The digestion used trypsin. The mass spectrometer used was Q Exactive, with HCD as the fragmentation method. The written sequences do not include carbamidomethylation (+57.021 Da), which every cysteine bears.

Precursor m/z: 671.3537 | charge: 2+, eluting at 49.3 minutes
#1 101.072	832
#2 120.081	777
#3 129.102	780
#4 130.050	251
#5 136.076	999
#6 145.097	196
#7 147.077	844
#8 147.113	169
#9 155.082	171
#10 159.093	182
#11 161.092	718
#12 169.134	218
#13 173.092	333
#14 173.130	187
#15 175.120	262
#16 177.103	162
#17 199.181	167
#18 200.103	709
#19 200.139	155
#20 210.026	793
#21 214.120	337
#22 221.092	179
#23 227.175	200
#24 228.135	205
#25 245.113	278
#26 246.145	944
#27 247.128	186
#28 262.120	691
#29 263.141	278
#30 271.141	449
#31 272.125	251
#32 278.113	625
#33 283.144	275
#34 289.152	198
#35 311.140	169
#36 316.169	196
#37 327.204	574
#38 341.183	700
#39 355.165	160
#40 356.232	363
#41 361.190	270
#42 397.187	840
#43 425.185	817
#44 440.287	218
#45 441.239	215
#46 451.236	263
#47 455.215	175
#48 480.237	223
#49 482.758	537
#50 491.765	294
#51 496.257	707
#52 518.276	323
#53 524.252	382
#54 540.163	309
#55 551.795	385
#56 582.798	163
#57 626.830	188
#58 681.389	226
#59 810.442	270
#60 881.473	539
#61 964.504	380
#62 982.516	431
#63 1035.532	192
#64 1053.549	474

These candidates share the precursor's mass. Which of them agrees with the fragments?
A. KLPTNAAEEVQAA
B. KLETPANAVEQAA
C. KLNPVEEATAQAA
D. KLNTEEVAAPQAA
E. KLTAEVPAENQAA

C
Matched b and y fragment ions: 5 for A, 4 for B, 11 for C, 5 for D and 4 for E.

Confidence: very strong
Annotation: 101.072 [Imm-Q]; 161.092 [y2]; 271.141 [y3-H2O]; 272.125 [y3-NH3]; 289.152 [y3]; 356.232 [b3]; 441.239 [b8^2+]; 455.215 [internal PVEE]; 482.758 [b9-H2O^2+]; 491.765 [b9^2+]; 518.276 [b10-H2O^2+]; 582.798 [b11-NH3^2+]; 626.830 [b12^2+]; 681.389 [b6]; 810.442 [b7]; 881.473 [b8]; 964.504 [b9-H2O]; 982.516 [b9]; 1035.532 [b10-H2O]; 1053.549 [b10]